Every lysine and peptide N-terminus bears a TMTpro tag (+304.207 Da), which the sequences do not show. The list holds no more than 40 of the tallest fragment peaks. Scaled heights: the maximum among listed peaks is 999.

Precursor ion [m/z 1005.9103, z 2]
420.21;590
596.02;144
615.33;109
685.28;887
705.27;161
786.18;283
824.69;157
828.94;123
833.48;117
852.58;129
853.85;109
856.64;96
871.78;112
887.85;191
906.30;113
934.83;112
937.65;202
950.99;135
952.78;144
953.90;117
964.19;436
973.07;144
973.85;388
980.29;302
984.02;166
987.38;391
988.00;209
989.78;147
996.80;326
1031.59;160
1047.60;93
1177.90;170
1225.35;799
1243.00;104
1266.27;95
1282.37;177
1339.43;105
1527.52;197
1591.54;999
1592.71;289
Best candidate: DPGMGAM(ox)GGMGGGMGGGM(ox)F, probability 0.70; else DPGMGAM(ox)GGMGGGM(ox)GGGMF, probability 0.15; else DPGMGAMGGM(ox)GGGMGGGM(ox)F, probability 0.10
Too few site-determining ions to place the modification firmly.
Organism: Homo sapiens
Observed mass: 2009.806 Da
Peaks accounted for for the first candidate:
420.21,b1
615.33,y6
705.27,b4
786.18,y9
833.48,b6
980.29,b7
996.80,precursor-H2O++
1225.35,b10
1282.37,b11
1339.43,b12
1527.52,b14
1591.54,y18
1592.71,y18 isotope

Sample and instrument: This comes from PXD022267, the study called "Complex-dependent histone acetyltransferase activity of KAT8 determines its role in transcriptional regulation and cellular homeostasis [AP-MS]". Derived from Homo sapiens. The study examines how the acetyltransferase KAT8 acts within the NSL and MSL complexes in human cells. For this interactome part, FLAG-tagged NSL complex members (KANSL2, KANSL3, KAT8) were immunoprecipitated from THP-1 cells and compared with parental THP-1 cells, four replicates each, multiplexed with TMTpro. Conditions of this sample: strain: THP-1; material: cells, anti-FLAG immunoprecipitate; treatment: anti-FLAG pull-down; mixed bait: parental, FLAG-KANSL2, FLAG-KANSL3, FLAG-KAT8. The protease here was trypsin. Fragmentation was carried out by CID, with Orbitrap Fusion Lumos as the instrument. The fragment scans are low resolution (about ±0.5 m/z).